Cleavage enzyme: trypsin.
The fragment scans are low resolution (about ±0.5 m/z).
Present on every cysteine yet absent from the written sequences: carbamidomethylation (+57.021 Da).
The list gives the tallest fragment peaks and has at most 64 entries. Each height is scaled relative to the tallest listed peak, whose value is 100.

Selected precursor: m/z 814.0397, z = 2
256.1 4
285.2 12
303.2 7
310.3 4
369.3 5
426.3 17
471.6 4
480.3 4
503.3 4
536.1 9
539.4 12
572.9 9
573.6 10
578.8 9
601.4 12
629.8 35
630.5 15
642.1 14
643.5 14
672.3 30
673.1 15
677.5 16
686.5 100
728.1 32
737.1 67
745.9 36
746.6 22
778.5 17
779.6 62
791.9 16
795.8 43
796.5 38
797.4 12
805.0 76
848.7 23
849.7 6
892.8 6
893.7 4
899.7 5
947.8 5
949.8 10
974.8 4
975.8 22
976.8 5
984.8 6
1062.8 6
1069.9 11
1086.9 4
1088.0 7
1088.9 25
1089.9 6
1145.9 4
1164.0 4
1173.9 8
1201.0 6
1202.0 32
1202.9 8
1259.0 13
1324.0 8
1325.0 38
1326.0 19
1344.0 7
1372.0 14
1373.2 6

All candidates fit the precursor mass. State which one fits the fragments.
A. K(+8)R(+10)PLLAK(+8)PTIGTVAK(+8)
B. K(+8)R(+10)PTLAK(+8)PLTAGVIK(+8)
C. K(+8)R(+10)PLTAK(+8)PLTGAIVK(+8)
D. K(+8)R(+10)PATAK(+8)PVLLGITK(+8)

The answer is D.

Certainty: 99%
Peak annotations: 256.1 = y2 | 285.2 = b2-H2O | 303.2 = b2 | 369.3 = y3 | 426.3 = y4 | 471.6 = b4 | 539.4 = y5 | 643.5 = b6 | 686.5 = b13^2 | 737.1 = b14^2 or y14-H2O^2 | 745.9 = y14^2 | 779.6 = b7 | 805.0 = precursor-H2O^2 | 848.7 = y8 | 849.7 = y8 iso1 | 947.8 = a9 | 975.8 = b9 | 976.8 = b9 iso1 | 984.8 = y9 | 1088.9 = b10 | 1089.9 = b10 iso1 | 1173.9 = a11 | 1202.0 = b11 | 1202.9 = b11 iso1 | 1259.0 = b12 | 1325.0 = y13 | 1326.0 = y13 iso1 | 1344.0 = a13 | 1372.0 = b13